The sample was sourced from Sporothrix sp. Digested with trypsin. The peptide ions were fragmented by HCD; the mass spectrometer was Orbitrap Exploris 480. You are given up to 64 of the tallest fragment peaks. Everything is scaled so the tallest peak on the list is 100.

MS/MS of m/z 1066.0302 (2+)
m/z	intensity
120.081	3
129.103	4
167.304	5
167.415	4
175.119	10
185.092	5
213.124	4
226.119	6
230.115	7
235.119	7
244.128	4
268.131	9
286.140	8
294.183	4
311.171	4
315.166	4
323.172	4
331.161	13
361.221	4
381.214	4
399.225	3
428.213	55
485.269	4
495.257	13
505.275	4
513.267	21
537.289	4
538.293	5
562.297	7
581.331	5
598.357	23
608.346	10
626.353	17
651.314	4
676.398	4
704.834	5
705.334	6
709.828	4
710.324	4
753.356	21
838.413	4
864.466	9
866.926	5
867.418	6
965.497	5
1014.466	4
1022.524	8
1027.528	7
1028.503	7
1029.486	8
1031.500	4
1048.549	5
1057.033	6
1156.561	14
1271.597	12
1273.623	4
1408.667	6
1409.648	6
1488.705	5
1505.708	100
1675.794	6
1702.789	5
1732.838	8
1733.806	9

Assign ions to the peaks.
m/z 175.119: y1
m/z 185.092: b2
m/z 235.119: internal PH
m/z 268.131: b3-H2O
m/z 286.140: b3
m/z 361.221: y3
m/z 381.214: b4-H2O
m/z 399.225: b4
m/z 485.269: a6
m/z 495.257: b6-H2O
m/z 513.267: b6
m/z 598.357: a7
m/z 608.346: b7-H2O
m/z 626.353: b7
m/z 676.398: y6
m/z 704.834: y12²⁺
m/z 705.334: y12²⁺ iso1
m/z 753.356: y13²⁺
m/z 838.413: y15²⁺
m/z 864.466: y8
m/z 866.926: y16²⁺
m/z 1022.524: y19²⁺
m/z 1027.528: y9
m/z 1057.033: precursor-H2O²⁺
m/z 1156.561: y10
m/z 1271.597: y11
m/z 1408.667: y12
m/z 1488.705: y13-NH3
m/z 1505.708: y13
m/z 1675.794: y15
m/z 1732.838: y16

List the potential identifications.
SPTLGGIPHDEYGMTTLSVR (prob. 99%)

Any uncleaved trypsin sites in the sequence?
No missed sites.

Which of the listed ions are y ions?
y1, y3, y6, y8, y9, y10, y11, y12, y13, y15, y16 and y19.

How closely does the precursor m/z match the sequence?
By calculation the m/z is 1066.0281, which means an error of +2.0 ppm.

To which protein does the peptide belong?
NAD-specific glutamate dehydrogenase (GDH2, A0ABP0B150, Sporothrix eucalyptigena), residues 646 to 665; it is shared, with other genes numbering 1.